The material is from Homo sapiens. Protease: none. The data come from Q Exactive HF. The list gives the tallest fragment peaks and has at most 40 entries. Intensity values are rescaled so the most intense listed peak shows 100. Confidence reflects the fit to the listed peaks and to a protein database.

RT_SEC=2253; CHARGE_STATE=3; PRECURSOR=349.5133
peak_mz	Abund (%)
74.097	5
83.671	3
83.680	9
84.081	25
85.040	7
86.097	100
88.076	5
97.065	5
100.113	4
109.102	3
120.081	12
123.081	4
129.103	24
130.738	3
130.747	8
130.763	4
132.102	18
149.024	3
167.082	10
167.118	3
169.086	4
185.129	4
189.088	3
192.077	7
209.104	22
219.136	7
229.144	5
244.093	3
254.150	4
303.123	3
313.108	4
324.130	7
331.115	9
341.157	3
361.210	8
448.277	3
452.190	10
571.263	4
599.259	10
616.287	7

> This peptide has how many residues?
9 residues in total.

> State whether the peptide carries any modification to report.
The answer is no.

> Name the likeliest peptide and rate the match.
{"AHDQFKSTL": "99%"}

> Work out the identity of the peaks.
- Imm-K-NH3, 84.081
- Imm-L/I, 86.097
- Imm-F, 120.081
- y(1), 132.102
- internal-ST, 189.088
- b(2), 209.104
- internal-DQ, 244.093
- b(3), 324.130
- y(4), 448.277
- b(4), 452.190
- a(5), 571.263
- b(5), 599.259